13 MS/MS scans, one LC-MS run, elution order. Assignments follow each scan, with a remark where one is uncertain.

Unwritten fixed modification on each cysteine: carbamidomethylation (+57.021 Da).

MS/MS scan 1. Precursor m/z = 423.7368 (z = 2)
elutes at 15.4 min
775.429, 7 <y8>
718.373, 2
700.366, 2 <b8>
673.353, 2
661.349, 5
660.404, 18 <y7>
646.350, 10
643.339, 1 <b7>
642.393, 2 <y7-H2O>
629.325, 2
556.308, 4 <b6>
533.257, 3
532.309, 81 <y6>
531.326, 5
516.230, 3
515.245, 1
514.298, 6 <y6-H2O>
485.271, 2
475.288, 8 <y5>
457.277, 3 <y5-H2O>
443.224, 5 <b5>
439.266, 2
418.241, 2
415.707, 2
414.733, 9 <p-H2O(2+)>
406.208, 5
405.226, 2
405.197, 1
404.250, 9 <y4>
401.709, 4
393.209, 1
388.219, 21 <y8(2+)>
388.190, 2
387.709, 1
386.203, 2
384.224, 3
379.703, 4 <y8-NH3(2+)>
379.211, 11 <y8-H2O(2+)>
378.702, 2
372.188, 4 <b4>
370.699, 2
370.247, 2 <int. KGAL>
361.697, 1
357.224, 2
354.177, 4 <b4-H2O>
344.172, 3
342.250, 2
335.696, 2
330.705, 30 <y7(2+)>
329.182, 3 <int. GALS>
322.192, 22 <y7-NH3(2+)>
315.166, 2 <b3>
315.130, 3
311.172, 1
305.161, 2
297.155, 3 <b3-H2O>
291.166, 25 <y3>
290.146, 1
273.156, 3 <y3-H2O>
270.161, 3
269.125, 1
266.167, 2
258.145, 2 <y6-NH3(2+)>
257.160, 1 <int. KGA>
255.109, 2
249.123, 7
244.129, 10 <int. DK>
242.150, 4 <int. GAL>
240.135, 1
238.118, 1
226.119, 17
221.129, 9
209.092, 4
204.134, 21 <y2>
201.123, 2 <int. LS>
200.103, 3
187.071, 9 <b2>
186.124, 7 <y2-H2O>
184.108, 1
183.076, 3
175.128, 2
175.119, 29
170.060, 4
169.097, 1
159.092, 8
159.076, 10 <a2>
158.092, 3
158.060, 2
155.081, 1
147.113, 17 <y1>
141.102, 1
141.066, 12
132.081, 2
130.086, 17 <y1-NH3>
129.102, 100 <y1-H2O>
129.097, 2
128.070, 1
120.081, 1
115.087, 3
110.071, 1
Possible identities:
1. ADKGALSGK, secure, 99%
Modified residues: none
Matched intensity: 70%
Measured neutral mass: 845.459 Da

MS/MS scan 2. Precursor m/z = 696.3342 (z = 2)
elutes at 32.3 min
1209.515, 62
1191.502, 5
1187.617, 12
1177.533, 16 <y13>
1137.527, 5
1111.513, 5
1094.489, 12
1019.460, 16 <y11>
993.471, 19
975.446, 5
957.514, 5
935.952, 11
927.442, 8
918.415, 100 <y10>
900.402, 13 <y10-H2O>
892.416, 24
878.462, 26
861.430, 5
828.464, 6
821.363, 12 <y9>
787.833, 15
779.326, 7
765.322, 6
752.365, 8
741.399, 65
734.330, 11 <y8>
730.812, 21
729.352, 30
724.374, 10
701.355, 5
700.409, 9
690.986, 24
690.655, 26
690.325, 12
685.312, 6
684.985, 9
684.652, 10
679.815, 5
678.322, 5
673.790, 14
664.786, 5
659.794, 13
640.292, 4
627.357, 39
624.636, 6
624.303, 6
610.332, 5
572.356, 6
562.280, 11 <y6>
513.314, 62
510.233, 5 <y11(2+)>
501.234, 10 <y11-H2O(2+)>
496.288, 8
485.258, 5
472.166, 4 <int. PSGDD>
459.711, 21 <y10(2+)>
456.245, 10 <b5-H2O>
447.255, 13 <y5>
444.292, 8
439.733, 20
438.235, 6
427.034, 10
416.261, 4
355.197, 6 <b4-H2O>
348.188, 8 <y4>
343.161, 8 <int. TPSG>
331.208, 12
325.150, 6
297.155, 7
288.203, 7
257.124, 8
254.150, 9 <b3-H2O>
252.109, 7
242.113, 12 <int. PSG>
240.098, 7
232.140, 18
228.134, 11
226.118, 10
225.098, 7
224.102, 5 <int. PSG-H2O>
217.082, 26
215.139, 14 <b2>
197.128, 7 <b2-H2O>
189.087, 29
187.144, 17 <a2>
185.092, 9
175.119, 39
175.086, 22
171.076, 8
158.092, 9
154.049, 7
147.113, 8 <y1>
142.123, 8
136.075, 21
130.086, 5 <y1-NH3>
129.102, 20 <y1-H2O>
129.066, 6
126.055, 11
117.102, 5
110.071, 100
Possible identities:
1. LTGTTPSGDDVGSGK, secure, 99%
Modified residues: none
Matched intensity: 25%
Measured neutral mass: 1390.654 Da
Probable second peptide in the scan: VQQQGQM[Oxidation]QGQQQQQIVGR/3 at m/z 695.68, with 175.119 [y1], 228.134 [b2], 232.140 [y2], 331.208 [y3], 444.292 [y4], 700.409 [y6], 828.464 [y7]

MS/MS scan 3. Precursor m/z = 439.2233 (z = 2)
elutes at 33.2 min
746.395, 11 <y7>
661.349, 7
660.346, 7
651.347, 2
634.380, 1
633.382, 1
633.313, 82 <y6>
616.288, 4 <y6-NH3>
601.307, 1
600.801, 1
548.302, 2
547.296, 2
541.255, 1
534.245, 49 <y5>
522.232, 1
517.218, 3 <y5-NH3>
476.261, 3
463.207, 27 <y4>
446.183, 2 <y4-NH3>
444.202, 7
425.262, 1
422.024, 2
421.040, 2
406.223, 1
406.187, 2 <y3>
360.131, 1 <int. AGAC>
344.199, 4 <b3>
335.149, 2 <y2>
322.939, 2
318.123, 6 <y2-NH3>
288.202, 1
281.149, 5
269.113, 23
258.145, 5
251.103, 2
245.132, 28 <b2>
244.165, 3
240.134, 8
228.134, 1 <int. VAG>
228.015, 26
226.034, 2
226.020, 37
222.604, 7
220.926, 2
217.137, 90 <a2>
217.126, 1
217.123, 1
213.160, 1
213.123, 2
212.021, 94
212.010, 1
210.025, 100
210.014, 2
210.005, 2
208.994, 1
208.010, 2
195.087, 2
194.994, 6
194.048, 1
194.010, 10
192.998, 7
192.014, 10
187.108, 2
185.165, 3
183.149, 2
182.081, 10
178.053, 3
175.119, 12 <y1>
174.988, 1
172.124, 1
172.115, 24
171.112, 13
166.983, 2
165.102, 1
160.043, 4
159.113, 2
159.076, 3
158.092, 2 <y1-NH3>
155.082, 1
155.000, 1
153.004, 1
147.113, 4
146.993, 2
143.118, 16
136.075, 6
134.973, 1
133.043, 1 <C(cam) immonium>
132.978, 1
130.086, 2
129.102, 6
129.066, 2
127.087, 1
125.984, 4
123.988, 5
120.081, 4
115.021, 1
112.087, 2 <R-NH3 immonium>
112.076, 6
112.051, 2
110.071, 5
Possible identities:
1. MIVAGACR, secure, 99%
Modified residues: only the fixed ones
Matched intensity: 37%
Measured neutral mass: 876.432 Da

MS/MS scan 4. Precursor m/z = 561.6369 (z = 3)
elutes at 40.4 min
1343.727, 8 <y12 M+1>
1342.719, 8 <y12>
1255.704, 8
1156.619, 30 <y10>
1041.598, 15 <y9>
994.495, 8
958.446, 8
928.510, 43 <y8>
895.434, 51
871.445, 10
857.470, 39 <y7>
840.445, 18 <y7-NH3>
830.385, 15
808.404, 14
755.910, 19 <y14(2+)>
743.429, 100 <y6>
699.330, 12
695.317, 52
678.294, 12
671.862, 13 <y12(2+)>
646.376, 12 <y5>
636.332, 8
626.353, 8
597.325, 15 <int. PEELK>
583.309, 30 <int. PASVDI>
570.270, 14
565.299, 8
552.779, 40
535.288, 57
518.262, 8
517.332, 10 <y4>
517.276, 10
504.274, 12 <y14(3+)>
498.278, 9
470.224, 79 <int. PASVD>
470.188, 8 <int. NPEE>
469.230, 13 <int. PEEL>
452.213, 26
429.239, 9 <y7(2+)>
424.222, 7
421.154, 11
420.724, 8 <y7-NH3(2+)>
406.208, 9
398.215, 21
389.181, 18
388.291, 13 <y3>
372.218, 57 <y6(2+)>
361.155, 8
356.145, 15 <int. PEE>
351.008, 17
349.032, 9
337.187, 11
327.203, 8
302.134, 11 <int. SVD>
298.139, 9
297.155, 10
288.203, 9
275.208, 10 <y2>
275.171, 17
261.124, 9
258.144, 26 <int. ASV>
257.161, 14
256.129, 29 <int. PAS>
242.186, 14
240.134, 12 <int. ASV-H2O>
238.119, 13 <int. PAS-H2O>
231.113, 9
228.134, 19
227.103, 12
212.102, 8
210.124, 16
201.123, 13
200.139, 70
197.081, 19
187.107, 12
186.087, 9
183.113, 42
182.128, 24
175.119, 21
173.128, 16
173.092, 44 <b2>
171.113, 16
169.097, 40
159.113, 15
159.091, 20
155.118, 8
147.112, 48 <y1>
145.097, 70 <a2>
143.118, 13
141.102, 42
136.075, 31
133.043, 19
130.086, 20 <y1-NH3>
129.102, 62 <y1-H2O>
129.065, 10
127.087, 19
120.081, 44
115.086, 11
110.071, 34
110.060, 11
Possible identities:
1. ATPASVDIANPEELKK, secure, 99%
Modified residues: none
Matched intensity: 43%
Measured neutral mass: 1681.889 Da

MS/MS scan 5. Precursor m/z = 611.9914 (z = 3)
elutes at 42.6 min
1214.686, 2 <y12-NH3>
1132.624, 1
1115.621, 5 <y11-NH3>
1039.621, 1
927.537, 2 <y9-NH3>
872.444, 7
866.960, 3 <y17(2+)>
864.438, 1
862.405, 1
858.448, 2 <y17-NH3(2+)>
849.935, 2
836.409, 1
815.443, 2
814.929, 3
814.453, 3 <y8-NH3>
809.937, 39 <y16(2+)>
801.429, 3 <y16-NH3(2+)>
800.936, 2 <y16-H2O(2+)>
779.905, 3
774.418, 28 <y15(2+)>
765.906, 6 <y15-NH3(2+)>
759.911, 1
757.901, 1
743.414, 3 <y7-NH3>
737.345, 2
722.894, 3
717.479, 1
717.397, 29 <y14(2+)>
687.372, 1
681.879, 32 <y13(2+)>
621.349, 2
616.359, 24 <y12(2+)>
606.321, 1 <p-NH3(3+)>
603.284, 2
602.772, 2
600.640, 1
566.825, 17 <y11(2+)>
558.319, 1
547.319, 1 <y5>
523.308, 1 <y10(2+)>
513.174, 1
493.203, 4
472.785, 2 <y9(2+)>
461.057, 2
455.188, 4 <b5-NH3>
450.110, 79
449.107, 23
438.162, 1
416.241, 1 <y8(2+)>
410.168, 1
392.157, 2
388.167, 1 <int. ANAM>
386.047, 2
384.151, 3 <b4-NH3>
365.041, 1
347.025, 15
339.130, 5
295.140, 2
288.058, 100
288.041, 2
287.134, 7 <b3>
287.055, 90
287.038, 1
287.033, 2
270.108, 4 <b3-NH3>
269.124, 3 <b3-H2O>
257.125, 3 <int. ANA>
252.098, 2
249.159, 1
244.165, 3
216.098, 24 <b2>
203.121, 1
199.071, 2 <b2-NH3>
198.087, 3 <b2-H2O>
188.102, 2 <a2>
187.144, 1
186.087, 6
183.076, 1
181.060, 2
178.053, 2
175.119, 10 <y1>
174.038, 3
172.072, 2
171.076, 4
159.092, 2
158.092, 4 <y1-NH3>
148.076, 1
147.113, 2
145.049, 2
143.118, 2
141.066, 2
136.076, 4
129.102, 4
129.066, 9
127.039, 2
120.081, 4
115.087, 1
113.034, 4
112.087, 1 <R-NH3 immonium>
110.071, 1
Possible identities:
1. TNANAMVSTLAGRTSALR, secure, 99%
Modified residues: none
Matched intensity: 39%
Measured neutral mass: 1832.952 Da

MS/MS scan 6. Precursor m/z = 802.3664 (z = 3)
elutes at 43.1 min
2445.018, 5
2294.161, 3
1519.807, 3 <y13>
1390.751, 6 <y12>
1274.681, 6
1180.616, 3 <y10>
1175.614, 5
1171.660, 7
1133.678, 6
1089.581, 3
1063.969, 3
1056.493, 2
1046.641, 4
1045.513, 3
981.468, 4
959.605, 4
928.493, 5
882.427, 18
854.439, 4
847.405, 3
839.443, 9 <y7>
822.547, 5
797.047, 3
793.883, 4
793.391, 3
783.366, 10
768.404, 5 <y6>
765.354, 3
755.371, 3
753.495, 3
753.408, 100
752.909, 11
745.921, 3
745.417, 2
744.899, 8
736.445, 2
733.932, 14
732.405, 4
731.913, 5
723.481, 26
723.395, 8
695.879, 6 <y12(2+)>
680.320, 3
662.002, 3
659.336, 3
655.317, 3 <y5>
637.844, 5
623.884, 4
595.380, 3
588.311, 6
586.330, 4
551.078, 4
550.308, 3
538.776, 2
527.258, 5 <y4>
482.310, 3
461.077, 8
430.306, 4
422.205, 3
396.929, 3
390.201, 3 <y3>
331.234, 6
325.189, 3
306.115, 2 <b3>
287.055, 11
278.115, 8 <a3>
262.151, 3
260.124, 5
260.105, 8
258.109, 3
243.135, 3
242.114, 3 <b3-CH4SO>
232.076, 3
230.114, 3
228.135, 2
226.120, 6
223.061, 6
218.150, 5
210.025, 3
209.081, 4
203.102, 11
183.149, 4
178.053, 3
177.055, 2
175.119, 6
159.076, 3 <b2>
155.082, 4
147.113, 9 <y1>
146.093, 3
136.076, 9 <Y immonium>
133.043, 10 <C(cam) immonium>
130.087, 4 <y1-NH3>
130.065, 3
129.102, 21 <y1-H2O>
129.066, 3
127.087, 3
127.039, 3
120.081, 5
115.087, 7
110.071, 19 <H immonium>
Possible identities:
1. TGM[Oxidation]EQCYEPLNNLAIQHNEK, uncertain, 50%
2. TGM[Oxidation]EQCYEPLNNLALQHNEK, uncertain, 50%
Mass alone cannot separate the I and L versions.
Measured neutral mass: 2404.077 Da
Probable second peptide in the scan: AASELSSHVPPVVLAK/2 at m/z 802.95, with 218.150 [y2], 230.114 [b3], 331.234 [y3], 430.306 [y4], 723.481 [y7], 783.366 [b8], 822.547 [y8], 959.605 [y9], 1046.641 [y10], 1133.678 [y11], 1175.614 [b12], 1274.681 [b13]

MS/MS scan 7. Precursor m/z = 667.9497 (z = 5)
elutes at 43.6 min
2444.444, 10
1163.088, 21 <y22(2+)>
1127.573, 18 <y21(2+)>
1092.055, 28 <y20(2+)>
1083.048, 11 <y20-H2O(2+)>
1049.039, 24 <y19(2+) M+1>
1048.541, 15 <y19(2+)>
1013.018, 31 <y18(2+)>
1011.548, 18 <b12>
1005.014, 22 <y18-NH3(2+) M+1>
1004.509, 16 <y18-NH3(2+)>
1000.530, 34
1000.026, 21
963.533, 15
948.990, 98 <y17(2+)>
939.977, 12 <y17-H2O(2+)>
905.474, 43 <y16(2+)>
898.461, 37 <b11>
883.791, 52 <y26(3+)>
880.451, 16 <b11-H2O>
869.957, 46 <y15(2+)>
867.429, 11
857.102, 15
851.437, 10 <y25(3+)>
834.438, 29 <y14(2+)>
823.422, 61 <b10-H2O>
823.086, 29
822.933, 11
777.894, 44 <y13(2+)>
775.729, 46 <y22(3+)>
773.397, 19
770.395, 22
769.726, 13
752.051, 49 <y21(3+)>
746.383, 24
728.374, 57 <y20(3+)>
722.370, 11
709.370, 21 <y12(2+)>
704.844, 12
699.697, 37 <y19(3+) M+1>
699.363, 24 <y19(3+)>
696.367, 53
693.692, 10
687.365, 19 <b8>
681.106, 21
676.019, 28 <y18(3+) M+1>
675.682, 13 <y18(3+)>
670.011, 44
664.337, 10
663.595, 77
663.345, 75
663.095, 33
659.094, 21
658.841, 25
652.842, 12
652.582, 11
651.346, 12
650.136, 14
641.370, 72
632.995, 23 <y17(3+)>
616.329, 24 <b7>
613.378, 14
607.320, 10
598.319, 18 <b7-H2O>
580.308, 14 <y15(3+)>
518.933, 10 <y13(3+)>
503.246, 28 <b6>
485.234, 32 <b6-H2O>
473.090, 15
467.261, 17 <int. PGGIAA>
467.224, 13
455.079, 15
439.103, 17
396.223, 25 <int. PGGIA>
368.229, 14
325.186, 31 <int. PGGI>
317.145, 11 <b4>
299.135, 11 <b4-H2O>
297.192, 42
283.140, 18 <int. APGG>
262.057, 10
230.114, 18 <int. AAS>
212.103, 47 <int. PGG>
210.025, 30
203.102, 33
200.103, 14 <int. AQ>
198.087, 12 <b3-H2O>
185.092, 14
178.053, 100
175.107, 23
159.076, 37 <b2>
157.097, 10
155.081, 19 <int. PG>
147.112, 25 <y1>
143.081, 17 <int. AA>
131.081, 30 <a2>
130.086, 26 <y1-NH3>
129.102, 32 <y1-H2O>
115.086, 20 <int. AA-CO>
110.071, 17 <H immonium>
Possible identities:
1. ASGTSVIAPGGIAASAQSAAIHNATVDRDEEKIK, secure, 99%
Modified residues: none
Matched intensity: 58%
Measured neutral mass: 3334.712 Da

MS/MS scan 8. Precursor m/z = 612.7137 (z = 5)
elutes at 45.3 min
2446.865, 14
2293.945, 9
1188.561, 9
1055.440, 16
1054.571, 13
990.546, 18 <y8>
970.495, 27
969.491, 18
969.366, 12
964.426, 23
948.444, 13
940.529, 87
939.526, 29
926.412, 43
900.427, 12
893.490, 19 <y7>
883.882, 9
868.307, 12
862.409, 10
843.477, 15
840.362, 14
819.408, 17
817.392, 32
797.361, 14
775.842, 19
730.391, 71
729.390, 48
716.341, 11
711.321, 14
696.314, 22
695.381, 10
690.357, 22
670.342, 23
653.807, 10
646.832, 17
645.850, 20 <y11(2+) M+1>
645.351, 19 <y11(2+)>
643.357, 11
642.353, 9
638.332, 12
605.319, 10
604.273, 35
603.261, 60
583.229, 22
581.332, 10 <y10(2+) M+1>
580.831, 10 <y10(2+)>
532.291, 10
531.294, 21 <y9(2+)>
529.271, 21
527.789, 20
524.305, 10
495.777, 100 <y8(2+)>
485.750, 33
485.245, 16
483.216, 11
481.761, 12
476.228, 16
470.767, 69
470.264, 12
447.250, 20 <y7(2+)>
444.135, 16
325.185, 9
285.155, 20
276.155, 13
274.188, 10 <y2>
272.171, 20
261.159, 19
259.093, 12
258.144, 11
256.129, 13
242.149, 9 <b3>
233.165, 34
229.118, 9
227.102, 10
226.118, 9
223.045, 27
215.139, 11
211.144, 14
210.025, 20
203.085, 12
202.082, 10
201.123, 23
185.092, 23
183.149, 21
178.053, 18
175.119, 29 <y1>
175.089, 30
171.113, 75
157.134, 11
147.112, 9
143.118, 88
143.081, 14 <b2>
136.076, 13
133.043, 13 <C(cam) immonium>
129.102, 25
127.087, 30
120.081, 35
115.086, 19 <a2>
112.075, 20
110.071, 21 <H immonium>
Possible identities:
1. AAVCWEAGKPLVMEEVEVAPPQKHEVR, probable, 90%
Modified residues: only the fixed ones
Matched intensity: 16%
Measured neutral mass: 3058.532 Da
Probable second peptide in the scan: GLNPISIEQPR/2 at m/z 612.34, with 171.113 [b2], 272.171 [y2], 285.155 [b3], 529.271 [y4], 642.353 [y5], 729.390 [y6], 939.526 [y8]

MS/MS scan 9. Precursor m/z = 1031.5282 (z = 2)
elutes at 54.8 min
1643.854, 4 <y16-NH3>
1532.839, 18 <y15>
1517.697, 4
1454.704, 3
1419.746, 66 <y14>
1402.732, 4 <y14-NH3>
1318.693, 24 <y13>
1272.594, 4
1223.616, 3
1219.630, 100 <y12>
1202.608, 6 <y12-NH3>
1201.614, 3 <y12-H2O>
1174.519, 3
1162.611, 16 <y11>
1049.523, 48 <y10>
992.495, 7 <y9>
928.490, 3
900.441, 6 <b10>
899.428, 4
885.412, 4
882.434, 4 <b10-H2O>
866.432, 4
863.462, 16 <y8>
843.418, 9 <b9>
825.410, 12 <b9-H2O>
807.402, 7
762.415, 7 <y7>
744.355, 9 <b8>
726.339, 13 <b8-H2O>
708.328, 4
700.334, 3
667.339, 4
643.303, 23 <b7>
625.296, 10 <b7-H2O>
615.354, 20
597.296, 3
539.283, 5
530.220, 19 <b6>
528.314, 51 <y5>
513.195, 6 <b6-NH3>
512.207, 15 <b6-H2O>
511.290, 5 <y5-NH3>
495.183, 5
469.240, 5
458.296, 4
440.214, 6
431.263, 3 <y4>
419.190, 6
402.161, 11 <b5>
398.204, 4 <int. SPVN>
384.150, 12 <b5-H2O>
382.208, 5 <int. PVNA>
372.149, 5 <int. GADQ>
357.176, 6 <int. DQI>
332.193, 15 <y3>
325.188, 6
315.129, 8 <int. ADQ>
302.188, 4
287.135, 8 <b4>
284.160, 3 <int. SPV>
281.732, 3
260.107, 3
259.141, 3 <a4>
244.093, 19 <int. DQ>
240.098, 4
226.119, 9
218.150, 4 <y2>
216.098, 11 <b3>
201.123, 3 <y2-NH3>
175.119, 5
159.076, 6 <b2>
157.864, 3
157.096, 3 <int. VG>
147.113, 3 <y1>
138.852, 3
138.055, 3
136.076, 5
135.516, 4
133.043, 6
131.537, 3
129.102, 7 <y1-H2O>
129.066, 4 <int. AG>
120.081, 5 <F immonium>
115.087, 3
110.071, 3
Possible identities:
1. SAGADQITVGLGETFSPVNAK, secure, 99%
Modified residues: none
Matched intensity: 79%
Measured neutral mass: 2061.042 Da

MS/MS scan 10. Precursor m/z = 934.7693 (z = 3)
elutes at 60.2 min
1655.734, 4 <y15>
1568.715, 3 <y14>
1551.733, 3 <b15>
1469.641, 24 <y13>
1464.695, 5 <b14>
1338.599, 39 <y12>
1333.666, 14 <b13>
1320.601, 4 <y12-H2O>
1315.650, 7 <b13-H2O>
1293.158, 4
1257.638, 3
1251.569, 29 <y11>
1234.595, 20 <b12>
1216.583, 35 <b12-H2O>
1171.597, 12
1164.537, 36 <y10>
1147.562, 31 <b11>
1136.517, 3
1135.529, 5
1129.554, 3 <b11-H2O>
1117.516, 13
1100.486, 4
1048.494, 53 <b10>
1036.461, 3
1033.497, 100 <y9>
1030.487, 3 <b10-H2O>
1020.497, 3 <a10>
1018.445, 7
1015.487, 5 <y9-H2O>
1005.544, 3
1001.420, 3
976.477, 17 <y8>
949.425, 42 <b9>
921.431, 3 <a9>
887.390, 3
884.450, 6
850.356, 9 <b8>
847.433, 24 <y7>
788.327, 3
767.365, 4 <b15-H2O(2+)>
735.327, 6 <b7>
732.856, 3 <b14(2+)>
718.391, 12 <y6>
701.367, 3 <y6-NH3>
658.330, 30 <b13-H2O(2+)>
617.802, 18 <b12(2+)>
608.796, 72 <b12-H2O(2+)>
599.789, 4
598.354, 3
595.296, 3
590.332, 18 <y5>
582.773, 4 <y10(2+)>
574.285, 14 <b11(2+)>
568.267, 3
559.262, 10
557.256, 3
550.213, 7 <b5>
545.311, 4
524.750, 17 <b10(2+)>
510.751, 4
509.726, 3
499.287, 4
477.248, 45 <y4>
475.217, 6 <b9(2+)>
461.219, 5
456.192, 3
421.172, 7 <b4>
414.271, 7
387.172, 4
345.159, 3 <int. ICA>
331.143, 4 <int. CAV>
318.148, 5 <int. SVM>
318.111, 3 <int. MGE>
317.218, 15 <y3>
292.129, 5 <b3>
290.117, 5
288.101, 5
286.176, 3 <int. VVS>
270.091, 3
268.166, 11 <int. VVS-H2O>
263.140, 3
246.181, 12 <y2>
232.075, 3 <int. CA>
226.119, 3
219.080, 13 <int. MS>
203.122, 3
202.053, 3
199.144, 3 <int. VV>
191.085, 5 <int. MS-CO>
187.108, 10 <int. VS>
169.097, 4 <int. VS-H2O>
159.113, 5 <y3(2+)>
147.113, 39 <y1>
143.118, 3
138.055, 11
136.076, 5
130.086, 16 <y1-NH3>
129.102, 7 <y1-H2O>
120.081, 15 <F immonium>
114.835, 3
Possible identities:
1. SGFEEGKDVVVSVMSSMGEEQICAVK, secure, 99%
Modified residues: only the fixed ones
Matched intensity: 84%
Measured neutral mass: 2801.286 Da

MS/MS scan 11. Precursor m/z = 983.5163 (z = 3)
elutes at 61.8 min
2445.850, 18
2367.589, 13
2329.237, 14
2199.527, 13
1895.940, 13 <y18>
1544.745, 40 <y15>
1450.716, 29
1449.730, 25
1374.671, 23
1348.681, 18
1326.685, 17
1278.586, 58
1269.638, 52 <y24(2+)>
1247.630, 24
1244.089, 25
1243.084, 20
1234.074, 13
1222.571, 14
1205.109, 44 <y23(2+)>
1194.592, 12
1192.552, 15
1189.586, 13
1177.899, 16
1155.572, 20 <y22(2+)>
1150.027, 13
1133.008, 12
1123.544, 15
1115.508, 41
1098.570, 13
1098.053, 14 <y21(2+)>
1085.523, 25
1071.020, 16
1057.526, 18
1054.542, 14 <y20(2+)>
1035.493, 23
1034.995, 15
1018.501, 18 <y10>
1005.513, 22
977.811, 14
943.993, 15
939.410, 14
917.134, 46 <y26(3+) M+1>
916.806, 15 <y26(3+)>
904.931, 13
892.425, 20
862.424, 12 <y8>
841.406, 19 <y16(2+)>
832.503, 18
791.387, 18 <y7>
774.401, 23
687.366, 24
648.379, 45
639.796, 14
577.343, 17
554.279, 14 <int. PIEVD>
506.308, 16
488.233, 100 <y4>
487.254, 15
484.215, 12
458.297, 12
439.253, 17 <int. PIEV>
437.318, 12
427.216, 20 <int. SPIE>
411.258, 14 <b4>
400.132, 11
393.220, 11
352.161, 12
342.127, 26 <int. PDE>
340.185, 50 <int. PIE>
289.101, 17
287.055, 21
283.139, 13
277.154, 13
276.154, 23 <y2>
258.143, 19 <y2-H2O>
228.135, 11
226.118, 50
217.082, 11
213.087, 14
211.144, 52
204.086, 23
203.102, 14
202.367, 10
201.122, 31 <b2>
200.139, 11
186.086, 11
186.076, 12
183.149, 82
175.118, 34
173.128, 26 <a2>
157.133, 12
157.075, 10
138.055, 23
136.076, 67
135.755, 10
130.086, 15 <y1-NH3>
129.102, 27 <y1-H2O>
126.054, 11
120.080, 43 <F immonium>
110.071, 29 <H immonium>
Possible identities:
1. ISPIEVDSVLLTHPDVSQGVAFGVPDEK, secure, 99%
Modified residues: none
Matched intensity: 35%
Measured neutral mass: 2947.527 Da

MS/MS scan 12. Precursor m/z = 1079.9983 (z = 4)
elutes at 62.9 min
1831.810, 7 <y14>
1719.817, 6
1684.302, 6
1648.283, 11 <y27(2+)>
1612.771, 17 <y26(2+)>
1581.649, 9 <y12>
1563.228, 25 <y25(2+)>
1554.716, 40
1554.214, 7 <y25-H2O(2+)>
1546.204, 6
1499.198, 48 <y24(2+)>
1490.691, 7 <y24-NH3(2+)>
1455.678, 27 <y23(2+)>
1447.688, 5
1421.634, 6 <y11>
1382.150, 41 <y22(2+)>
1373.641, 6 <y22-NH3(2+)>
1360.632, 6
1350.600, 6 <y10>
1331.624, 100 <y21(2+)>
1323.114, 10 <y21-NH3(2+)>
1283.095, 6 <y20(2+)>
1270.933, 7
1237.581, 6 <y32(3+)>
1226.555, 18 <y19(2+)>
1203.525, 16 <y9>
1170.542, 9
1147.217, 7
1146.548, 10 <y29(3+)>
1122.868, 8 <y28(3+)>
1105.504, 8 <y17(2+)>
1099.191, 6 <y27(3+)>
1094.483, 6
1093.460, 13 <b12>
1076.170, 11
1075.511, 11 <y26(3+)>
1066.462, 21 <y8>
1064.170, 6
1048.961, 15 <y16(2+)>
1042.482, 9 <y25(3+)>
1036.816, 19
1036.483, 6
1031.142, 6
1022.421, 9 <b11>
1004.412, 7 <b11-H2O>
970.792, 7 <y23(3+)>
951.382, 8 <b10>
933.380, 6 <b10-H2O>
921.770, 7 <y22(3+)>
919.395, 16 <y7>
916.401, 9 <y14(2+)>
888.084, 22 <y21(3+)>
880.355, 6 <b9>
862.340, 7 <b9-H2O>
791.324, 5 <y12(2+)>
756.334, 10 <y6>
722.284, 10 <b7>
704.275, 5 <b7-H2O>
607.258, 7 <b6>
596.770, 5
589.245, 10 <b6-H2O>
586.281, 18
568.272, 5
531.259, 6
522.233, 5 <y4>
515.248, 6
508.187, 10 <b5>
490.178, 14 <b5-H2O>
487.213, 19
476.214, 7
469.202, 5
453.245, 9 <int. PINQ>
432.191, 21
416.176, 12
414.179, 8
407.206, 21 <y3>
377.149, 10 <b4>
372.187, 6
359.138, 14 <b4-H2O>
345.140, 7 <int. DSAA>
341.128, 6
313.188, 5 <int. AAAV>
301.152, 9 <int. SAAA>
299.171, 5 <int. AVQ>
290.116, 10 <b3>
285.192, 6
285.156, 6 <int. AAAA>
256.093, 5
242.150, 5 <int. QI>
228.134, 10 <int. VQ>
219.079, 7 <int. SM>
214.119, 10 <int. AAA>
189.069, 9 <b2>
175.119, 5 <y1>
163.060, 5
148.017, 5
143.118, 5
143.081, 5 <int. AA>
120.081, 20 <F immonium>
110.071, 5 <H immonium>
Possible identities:
1. MGTSMVDSAAAAVQSFTPINQIHQHLCAFHFYAYDMTR, secure, 99%
Modified residues: only the fixed ones
Matched intensity: 74%
Measured neutral mass: 4315.964 Da

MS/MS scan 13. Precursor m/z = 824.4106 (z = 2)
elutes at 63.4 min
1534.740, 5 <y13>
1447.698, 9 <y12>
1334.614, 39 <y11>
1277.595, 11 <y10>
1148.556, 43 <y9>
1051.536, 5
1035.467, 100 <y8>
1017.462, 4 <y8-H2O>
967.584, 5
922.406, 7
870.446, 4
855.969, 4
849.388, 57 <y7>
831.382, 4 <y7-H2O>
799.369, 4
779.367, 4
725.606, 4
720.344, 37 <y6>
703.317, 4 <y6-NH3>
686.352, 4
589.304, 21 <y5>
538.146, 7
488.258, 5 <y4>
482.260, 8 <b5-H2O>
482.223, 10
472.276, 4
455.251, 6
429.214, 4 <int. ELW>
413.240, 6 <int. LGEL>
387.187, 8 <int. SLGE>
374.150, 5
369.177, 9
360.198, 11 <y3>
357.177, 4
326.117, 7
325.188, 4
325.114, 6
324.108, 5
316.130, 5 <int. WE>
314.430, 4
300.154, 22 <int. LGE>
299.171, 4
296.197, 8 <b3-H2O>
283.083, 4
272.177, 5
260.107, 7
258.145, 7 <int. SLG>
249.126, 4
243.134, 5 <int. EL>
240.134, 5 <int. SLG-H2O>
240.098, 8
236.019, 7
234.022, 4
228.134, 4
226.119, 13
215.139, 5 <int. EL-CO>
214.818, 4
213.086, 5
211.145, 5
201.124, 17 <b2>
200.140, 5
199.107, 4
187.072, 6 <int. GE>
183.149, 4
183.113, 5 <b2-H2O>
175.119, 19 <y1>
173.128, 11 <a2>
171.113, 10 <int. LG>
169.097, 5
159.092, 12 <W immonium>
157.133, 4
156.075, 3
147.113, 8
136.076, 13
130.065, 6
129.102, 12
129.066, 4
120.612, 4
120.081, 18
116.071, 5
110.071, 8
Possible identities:
1. LSLGELWEMTQGQR, secure, 99%
Modified residues: none
Matched intensity: 64%
Measured neutral mass: 1646.807 Da

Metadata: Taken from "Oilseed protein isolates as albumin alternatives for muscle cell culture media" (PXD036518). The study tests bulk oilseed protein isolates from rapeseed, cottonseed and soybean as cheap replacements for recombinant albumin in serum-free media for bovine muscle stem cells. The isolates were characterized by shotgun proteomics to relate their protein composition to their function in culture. Conditions of this sample: organism: Brassica napus; material: rapeseed protein isolate; extract: alkaline extraction, acid precipitation, soluble at pH 7.2, ultrafiltration 3 kDa. The protein sample was treated with trypsin for digestion. The fragmentation method was HCD, and the measurements were made on Orbitrap Exploris 480.